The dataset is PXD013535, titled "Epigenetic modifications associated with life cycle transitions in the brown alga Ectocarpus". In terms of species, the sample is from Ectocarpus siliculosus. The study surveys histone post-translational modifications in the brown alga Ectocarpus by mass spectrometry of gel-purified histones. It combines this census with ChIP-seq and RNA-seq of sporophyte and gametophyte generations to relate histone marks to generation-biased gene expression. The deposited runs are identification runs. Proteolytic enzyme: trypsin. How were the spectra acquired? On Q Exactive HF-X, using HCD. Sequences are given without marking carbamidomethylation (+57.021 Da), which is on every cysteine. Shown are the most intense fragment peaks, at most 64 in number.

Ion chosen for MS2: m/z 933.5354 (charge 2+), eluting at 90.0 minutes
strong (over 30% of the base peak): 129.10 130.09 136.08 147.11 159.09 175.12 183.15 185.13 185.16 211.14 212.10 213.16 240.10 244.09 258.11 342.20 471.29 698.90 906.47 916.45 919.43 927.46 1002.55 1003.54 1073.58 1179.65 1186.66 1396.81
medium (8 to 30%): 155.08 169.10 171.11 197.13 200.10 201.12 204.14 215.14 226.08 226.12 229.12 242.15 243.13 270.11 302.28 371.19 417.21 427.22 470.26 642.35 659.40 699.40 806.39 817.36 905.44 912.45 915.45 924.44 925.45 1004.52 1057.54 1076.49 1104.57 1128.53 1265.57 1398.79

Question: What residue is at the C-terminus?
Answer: Lysine (K)

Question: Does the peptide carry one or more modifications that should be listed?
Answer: No, none to report.

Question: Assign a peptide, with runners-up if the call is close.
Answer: VLEQPLIADDITQLIGK
Confidence: secure

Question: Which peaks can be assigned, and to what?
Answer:
129.10 y1-H2O
130.09 y1-NH3
147.11 y1
185.16 a2
204.14 y2
213.16 b2
342.20 b3
371.19 int(LEQ)
470.26 b4
659.40 y6
698.90 y13 2+
1002.55 y9
1073.58 y10
1186.66 y11
1396.81 y13

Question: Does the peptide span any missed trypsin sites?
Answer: There are none.

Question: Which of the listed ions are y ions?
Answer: y1, y2, y6, y9, y10, y11 and y13.